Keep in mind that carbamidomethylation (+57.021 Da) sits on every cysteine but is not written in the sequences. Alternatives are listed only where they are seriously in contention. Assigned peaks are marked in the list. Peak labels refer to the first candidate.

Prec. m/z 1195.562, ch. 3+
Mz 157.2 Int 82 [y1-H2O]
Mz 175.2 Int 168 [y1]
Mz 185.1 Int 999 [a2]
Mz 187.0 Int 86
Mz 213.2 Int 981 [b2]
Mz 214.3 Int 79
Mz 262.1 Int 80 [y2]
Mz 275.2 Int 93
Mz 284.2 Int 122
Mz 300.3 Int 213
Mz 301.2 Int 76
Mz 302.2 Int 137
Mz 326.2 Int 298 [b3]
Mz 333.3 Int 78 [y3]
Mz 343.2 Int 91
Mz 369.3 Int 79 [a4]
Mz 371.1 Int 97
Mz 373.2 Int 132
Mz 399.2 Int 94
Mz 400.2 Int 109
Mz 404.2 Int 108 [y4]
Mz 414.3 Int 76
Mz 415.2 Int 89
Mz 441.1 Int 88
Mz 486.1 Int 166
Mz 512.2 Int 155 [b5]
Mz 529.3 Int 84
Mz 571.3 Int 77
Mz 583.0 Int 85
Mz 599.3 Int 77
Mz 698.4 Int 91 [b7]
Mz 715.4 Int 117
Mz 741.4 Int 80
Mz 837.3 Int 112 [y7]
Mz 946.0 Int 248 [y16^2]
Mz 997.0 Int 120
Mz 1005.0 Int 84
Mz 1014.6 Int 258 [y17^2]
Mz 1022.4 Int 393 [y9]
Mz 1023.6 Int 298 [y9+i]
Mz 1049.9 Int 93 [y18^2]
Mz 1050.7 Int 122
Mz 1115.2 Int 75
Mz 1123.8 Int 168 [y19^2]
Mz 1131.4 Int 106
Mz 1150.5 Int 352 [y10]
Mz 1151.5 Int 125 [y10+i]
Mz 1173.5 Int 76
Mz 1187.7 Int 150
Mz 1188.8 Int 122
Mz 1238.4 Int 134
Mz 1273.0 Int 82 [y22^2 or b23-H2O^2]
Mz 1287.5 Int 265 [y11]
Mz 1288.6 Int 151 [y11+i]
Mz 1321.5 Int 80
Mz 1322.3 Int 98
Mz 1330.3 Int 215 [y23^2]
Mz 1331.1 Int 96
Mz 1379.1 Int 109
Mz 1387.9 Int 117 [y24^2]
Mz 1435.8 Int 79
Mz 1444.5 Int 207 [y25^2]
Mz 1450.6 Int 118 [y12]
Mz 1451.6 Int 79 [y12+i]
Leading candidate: IVLADADLDNAVEFAHHGVFYHQGQCCIAASR
ID confidence: high, 99%
Alternatives: none in contention
Mods: only the fixed ones
Bonds covered: 19 of 31
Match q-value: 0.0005
From protein: Aldehyde dehydrogenase 1A1 (ALDH1A1, P00352)
Protein positions: 277-308
Peptide ends: one end was not made by the enzyme
Order taken from the database: I1-V2, A4-D5, A6-D7, N10-E13, H17-F20, G24-Q25, C26-I28

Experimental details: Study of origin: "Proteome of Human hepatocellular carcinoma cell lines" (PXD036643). In terms of species, the sample is from Homo sapiens. Sample details: run type: fraction series; strain: HCCLM3; material: cultured cells; health: hepatocellular carcinoma; medium: DMEM with 10% fetal bovine serum; extract: whole-cell lysate tryptic peptides, high-pH reversed-phase fractionated; fraction: 6. Protein digestion was performed with trypsin. The peptide ions were fragmented by HCD; the mass spectrometer was Q Exactive HF. Fragments were measured at unit resolution, so match them within 0.5 m/z.